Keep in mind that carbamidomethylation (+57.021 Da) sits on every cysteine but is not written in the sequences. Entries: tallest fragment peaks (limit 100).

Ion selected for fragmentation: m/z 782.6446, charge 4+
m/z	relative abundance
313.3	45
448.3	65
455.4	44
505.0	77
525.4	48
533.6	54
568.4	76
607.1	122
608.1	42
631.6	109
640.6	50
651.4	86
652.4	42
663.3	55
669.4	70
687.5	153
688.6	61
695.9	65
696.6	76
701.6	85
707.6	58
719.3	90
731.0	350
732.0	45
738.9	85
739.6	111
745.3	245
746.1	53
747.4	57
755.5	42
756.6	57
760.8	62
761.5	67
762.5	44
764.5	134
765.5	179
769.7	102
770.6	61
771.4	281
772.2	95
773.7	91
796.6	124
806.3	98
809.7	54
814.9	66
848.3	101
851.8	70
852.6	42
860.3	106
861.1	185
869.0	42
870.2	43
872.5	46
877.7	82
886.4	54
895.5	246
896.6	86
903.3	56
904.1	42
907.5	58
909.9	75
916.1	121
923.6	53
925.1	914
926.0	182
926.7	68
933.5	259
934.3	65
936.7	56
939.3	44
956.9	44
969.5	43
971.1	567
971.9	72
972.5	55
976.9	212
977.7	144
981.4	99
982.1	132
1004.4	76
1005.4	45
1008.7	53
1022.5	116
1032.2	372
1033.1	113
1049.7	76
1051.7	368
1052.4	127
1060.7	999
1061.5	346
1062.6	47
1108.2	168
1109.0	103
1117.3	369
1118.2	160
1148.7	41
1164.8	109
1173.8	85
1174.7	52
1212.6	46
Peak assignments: y5 = 651.4 | y6 = 765.5 | y11 2+ = 687.5 | y12 2+ = 731.0 | y13 2+ = 796.6 | y14 2+ = 860.3 | y15 2+ = 925.1 | y16 2+ = 981.4 | y17 2+ = 1032.2 | y18 2+ = 1060.7 | y19 2+ = 1117.3 | y19 3+ = 745.3 | y20 2+ = 1173.8 | b3 = 313.3 | b6 = 568.4 | b7 = 669.4 | b9 = 895.5 | b10 = 1008.7 | b8-H2O = 764.5 | b12-H2O = 1148.7 | b19-H2O 2+ = 1022.5 | b9 isotope = 896.6
Suggested sequence: AQLAAITLIIGTLEQMSCFGDENHEPLR, very strong
Calculated mass: 3126.5478 Da | Precursor error: +0.5 ppm | Share of listed intensity explained: 40% | Cleavages seen: 15 of 27 | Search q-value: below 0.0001 | Precursor neutral mass: 3126.549 Da | Order taken from the database: A1-L3, A4-I6, C18-E22, H24-R28

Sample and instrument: The specimen is from Magallana gigas. Sample conditions: material: gill mitochondria; extract: phosphoprotein-enriched mitochondrial proteins. Peptides were produced with trypsin as the protease. Fragment m/z values are accurate only to about 0.5.